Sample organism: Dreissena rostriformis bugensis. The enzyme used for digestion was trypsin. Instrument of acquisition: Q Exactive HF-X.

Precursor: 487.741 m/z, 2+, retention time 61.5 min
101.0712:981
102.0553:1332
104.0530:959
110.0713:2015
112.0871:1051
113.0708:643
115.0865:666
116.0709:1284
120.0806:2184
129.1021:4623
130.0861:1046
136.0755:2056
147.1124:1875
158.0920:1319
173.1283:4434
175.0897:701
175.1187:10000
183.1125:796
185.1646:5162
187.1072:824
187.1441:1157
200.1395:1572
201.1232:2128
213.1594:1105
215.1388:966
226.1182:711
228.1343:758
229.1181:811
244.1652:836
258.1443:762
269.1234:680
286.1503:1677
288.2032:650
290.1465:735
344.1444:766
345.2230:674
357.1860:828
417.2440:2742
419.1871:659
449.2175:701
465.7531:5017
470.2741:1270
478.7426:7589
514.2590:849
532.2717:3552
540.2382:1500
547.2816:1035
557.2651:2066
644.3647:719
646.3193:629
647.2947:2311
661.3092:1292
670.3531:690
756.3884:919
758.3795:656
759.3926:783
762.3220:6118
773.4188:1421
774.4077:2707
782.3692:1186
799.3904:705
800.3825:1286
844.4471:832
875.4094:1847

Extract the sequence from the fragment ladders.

The precursor m/z of 487.741 at charge 2+ translates to a neutral mass of 973.467 Da.

y series | from C-terminus | start H2O + H+ (19.018):
y1 175.1187: +156.1009 = R
y2 290.1465: +115.0278 = D
y3 419.1871: +129.0406 = E
y4 532.2717: +113.0846 = L/I
y5 647.2947: +115.0230 = D
y6 762.3220: +115.0273 = D
y7 875.4094: +113.0874 = L/I
From the last y ion to the whole peptide (MH+): 99.07 = V

matched_peptide = VLDDLEDR; calculated_mass = 973.472 Da. Note that the steps do not separate L from I.

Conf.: confident
Peak identities:
102.0553 → imm. E
112.0871 → imm. R-NH3
158.0920 → y1-NH3
175.1187 → y1
185.1646 → a2
213.1594 → b2
290.1465 → y2
344.1444 → LDD internal
419.1871 → y3
478.7426 → prec-H2O++
514.2590 → y4-H2O
532.2717 → y4
647.2947 → y5
762.3220 → y6
875.4094 → y7